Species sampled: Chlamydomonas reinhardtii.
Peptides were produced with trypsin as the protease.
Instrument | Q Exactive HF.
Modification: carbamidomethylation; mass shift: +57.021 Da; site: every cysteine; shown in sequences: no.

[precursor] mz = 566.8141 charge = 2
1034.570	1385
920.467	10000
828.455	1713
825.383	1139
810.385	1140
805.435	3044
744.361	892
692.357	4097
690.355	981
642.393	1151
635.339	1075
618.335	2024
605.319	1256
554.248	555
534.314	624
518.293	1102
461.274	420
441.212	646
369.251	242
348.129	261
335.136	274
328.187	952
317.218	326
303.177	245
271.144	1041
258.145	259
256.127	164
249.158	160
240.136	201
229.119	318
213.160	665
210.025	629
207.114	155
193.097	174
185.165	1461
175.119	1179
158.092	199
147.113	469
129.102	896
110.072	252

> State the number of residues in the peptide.
12 amino acid residues.

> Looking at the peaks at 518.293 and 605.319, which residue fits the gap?
The spacing comes out at 87.026. That corresponds to serine (S), residue mass 87.032.

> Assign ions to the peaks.
129.102 -> y1-H2O, 147.113 -> y1, 185.165 -> a2, 213.160 -> b2, 229.119 -> internal LD, 240.136 -> internal SGL-H2O, 258.145 -> internal SGL, 317.218 -> y3, 328.187 -> b3, 461.274 -> y5, 518.293 -> y6, 605.319 -> y7, 692.357 -> y8, 805.435 -> y9, 920.467 -> y10

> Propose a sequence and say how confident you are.
  VLDLSSGGSGLK, confident

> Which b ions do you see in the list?
b2 and b3.

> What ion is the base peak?
The signal at m/z 920.467 corresponds to y10, namely the last 10 residues (DLSSGGSGLK), charge 1+.

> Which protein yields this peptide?
Thioredoxin domain-containing protein (CHLRE_13g586050v5, A0A2K3D0R0), residues 457 to 468.

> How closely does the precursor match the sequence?
The calculated m/z is 566.8141, so the error is +0.1 ppm.